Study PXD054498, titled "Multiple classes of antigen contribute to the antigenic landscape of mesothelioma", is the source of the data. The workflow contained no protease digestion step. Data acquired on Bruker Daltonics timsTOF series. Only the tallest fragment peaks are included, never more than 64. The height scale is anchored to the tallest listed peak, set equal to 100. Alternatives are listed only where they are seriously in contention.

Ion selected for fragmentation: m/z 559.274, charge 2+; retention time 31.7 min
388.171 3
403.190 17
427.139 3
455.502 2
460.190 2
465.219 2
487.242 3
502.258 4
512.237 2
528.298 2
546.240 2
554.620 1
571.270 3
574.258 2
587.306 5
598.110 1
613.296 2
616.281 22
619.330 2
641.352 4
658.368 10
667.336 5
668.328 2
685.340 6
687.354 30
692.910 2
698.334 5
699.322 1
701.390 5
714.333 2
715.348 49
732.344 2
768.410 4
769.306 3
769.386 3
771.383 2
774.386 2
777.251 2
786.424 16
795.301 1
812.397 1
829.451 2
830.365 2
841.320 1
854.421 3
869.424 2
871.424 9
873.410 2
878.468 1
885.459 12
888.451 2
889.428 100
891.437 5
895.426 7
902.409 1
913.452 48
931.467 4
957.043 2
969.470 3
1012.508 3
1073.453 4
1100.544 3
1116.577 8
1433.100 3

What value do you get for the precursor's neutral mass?
1116.533 Da, i.e. (m/z − 1.00728) × 2.

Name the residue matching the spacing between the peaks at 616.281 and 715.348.
The spacing of 99.067 matches valine (V), whose residue mass is 99.068.

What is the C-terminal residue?
W, tryptophan.

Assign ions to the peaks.
internal-CQR	388.171
y3	403.190
b4	460.190
internal-CQRV	487.242
y4	502.258
b5	616.281
y5-NH3	641.352
y5	658.368
a6	687.354
b6-NH3	698.334
b6	715.348
y6-H2O	768.410
y6-NH3	769.386
y6	786.424
b7	812.397
y7-H2O	871.424
a8	885.459
y7	889.428
b8-H2O	895.426
b8	913.452

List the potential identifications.
DLCQRVPTW
Match confidence: very strong, 99%

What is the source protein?
Zinc finger RNA-binding protein (ZFR, Q96KR1), residues 931 to 939.